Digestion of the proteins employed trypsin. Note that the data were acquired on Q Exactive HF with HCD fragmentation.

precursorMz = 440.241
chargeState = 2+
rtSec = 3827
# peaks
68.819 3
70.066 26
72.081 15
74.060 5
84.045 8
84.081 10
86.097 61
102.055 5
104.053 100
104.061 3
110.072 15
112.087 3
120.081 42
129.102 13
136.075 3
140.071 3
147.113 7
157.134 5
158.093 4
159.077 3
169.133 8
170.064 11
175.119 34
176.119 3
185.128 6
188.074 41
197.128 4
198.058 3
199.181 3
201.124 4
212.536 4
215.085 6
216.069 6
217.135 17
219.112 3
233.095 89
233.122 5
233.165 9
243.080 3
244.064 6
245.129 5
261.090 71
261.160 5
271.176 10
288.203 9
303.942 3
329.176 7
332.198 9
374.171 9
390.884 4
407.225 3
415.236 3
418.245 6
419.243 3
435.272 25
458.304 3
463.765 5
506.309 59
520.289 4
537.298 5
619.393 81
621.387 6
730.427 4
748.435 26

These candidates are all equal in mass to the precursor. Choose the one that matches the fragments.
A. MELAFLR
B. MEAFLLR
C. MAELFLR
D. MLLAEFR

The answer is A.

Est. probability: 0.99
Peaks accounted for:
m/z 175.119: y1
m/z 288.203: y2
m/z 435.272: y3
m/z 506.309: y4
m/z 619.393: y5
m/z 748.435: y6
m/z 261.090: b2
m/z 374.171: b3
m/z 158.093: y1-NH3
m/z 271.176: y2-NH3
m/z 418.245: y3-NH3
m/z 730.427: y6-H2O
m/z 243.080: b2-H2O
m/z 233.095: a2
m/z 157.134: int(LA-CO)
m/z 185.128: int(LA)
m/z 219.112: int(AF)
m/z 233.165: int(FL-CO)
m/z 261.160: int(FL)
m/z 332.198: int(LAF)
m/z 84.045: immonium E-H2O
m/z 86.097: immonium L/I
m/z 102.055: immonium E
m/z 104.053: immonium M
m/z 112.087: immonium R-NH3
m/z 120.081: immonium F